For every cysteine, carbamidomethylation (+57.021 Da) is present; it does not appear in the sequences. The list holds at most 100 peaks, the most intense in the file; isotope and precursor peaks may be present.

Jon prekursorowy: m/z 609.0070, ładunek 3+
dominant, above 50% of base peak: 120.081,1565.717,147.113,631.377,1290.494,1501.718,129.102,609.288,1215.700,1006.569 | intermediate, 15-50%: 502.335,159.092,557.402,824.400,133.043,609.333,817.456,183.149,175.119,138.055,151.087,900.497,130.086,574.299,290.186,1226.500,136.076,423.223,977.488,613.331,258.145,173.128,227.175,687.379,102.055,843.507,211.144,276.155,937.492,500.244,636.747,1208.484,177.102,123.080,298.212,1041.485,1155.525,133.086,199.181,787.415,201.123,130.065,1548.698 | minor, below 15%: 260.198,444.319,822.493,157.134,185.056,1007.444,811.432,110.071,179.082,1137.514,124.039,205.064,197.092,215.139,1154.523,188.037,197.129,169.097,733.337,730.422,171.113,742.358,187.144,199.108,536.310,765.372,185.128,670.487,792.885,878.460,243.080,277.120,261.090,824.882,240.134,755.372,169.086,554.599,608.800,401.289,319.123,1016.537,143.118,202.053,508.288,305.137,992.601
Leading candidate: DDLRLPTDDNLLALIK, highly likely, 90%
Chemical formula: C80H137N21O27
Theoretical neutral mass: 1823.9993 Da
Precursor error: -0.1 ppm
Share of listed intensity explained: 16%
Cleavages seen: 10 of 15
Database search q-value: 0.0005
Precursor neutral mass: 1823.999 Da
Residues whose order the peaks leave open: D1-R4, P6-T7
Peaks accounted for: y1-H2O = 129.102 | y1-NH3 = 130.086 | y1 = 147.113 | y3++ = 187.144 | y2 = 260.198 | y4 = 444.319 | b4 = 500.244 | y5 = 557.402 | b5 = 613.331 | y6 = 670.487 | b7 = 811.432 | b9 = 1041.485 | b10-H2O = 1137.514 | b10 = 1155.525

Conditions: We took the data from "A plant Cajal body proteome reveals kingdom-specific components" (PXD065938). Sampled organism(s): Nicotiana benthamiana. Sample conditions: material: leaf nuclear fractions and isolated Cajal bodies; extract: fluorescence-activated sorted nuclei and particles, crosslink reversed; method: label-free, Orbitrap Exploris 480, top20 HCD; pooled peak list. Protease for the digest: trypsin. Note that fragments of known charge are reported as if singly charged.